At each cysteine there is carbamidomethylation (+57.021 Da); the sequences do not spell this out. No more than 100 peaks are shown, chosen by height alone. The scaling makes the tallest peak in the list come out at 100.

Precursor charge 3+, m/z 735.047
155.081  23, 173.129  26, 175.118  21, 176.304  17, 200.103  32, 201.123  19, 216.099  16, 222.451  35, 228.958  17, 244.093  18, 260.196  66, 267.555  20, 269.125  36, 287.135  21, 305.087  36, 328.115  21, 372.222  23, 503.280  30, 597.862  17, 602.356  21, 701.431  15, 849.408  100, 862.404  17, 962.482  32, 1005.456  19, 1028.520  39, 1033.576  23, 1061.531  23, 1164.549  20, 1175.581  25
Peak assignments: {"173.129": "int. SI-CO", "200.103": "b3", "201.123": "int. SI", "216.099": "int. GAS", "244.093": "int. NE", "260.196": "y2", "269.125": "b4-H2O", "287.135": "b4", "328.115": "int. PDD", "503.280": "y4", "602.356": "y5", "701.431": "y6", "849.408": "b9", "962.482": "b10", "1028.520": "y9", "1175.581": "b12"}
Ranked matches:
  AGASIVVNDLVNPDDVVNEIK plus a sodium ion in place of a proton (+21.982 Da), site not determined (40%)

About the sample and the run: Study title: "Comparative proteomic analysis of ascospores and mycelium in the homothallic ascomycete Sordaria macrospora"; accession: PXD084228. Sample organism: Sordaria macrospora. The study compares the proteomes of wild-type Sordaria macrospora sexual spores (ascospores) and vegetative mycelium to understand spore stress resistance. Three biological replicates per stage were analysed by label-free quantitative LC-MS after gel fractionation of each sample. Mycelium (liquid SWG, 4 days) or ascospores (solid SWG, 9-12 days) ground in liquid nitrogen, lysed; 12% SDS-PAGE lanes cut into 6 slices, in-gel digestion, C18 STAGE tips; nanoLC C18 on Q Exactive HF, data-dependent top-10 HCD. Proteolysis: trypsin. The peptide ions were fragmented by HCD; the mass spectrometer was Q Exactive HF.